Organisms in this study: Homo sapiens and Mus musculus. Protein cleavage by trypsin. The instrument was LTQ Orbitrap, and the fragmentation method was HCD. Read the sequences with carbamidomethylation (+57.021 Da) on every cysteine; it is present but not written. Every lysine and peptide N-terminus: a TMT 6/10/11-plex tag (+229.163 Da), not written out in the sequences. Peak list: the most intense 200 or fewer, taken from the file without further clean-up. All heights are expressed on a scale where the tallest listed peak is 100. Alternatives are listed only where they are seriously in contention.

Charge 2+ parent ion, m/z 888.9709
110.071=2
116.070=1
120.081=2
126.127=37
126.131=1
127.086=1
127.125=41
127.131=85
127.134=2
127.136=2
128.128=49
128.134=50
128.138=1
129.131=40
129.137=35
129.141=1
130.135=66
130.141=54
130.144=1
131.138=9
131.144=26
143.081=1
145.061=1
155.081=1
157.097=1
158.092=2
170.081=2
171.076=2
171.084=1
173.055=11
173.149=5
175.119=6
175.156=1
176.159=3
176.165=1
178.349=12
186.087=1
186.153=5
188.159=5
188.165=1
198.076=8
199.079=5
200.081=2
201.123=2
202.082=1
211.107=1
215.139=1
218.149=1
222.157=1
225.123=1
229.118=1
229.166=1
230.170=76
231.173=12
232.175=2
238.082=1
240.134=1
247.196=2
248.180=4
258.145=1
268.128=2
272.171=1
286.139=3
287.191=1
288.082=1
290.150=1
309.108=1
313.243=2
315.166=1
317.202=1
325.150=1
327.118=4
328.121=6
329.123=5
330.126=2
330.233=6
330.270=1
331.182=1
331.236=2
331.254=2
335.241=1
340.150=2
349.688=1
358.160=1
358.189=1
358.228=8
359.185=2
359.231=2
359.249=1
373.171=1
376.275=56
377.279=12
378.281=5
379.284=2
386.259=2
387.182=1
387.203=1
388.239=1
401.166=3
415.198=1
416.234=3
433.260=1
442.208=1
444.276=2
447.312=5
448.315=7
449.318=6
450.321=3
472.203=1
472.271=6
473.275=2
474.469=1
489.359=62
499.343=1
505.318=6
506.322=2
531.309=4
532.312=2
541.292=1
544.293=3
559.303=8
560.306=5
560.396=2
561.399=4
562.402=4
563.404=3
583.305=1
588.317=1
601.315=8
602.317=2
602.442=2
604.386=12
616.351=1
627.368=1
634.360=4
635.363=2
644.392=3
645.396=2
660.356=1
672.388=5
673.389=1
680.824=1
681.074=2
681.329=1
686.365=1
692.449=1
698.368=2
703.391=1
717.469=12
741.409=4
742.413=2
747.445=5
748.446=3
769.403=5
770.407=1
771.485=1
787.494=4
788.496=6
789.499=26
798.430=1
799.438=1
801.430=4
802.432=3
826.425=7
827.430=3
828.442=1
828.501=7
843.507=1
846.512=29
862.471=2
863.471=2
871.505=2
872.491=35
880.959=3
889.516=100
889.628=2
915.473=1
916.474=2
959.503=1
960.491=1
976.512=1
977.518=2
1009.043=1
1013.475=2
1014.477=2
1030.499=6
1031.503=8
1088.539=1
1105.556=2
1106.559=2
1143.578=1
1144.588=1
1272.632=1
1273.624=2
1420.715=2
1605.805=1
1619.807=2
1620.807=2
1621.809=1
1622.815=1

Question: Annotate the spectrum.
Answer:
ion	m/z
reporter	127.131
cleaved tag	230.170
reporter	130.135
y1	376.275
reporter	130.141
reporter	128.134
reporter	128.128
reporter	127.125
reporter	129.131
reporter	126.127
reporter	129.137
reporter	131.144
cleaved tag 13C	231.173
y1 13C	377.279
reporter	131.138
b3	559.303
y8-NH3²⁺	601.315
b1	358.228
b7	1030.499
b2	472.271
y2	505.318
a1	330.233
y4	747.445
y1 13C2	378.281
b3 13C	560.306
b4	672.388
a3	531.309
b5	801.430
y3	634.360
y4 13C	748.446
b5 13C	802.432
a4	644.392
y3 13C	635.363
y7 13C	1106.559
y5	862.471
a2	444.276
reporter	127.134
b7-NH3	1013.475
b1 13C	359.231
cleaved tag 13C2	232.175
y2 13C	506.322
y7	1105.556
y1 13C3	379.284
b2 13C	473.275
a4 13C	645.396
a3 13C	532.312
int(DIE-H2O)	340.150
b7-NH3 13C	1014.477
a1 13C	331.236
y5 13C	863.471
reporter	127.136
b3-H2O	541.292
y1-NH3	359.249
y6	976.512
b4 13C	673.389
int(DIE)	358.160
b8 13C	1144.588
b6	915.473
y3-H2O	616.351
reporter	130.144
int(IEND)	472.203
reporter	128.138
int(NSI)	315.166
reporter	129.141
b8	1143.578
b9	1272.632
reporter	126.131
y7-NH3	1088.539

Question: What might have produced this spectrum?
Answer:
* QNSIENDIEEK, 99%

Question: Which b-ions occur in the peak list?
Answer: b1, b2, b3, b4, b5, b6, b7, b8 and b9.

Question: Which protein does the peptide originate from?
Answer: Nucleosome-remodeling factor subunit BPTF (BPTF, Q12830, Homo sapiens), residues 1308 to 1318.